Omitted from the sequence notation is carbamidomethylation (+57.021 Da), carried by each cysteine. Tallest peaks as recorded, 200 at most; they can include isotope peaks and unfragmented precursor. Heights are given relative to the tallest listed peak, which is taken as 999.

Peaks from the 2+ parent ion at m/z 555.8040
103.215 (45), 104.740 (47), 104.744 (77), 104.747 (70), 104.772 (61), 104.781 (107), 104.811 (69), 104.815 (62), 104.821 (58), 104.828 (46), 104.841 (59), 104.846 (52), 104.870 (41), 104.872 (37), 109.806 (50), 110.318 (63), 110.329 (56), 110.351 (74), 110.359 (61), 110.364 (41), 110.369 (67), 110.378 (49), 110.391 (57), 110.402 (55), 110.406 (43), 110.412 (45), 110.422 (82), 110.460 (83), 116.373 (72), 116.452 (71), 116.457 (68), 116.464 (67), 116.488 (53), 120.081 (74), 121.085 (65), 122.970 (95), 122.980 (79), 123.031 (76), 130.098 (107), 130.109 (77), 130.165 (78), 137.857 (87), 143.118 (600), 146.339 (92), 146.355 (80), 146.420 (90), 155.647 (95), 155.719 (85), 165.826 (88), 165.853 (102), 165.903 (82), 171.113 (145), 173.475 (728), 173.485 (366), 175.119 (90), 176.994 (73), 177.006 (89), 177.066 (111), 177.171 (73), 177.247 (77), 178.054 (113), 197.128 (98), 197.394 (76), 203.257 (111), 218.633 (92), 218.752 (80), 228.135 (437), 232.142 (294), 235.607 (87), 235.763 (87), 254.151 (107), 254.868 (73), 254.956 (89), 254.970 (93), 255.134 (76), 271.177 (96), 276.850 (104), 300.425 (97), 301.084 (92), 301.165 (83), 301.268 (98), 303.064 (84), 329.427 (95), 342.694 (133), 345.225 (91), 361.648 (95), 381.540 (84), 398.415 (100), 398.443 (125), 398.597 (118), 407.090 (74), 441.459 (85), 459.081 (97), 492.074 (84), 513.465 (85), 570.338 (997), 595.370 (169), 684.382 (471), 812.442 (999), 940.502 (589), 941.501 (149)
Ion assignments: y1 +R 175.12, y2 +G 232.14, y3 +I 345.23, y5 +PQ 570.34, y6 +N 684.38, y6²⁺ 342.69, y8 +GA 812.44, y10 +GA 940.50, b2 +GL 171.11, b3 +G 228.14, a2 143.12, y10 13C 941.50
Hits: {"GLGAGANPQIGR": "99%"}
Elemental formula: C46H79N17O15
Calculated monoisotopic mass: 1109.5942 Da
Precursor mass error: -0.6 ppm
Intensity explained: 38%
Bonds covered: 8 of 11
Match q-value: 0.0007
Protein: Cell division protein FtsZ (ftsZ, Q728V3)
Protein positions: 68-79
Precursor neutral mass: 1109.593 Da
Order taken from the database: G1-L2, G5-A6, P8-Q9

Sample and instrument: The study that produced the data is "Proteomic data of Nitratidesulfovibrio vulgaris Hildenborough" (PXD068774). Biological source: Nitratidesulfovibrio vulgaris str. Hildenborough. The sample: strain: Hildenborough DSM 644; material: whole cell pellet; treatment: no sulfamethoxazole; dose: 0 µM; medium: hydrogen, acetate, sulfate; time: day 31, late stationary phase; extract: tryptic digest of crude extract. Protease: trypsin. Instrument = Orbitrap Fusion; fragmentation = HCD.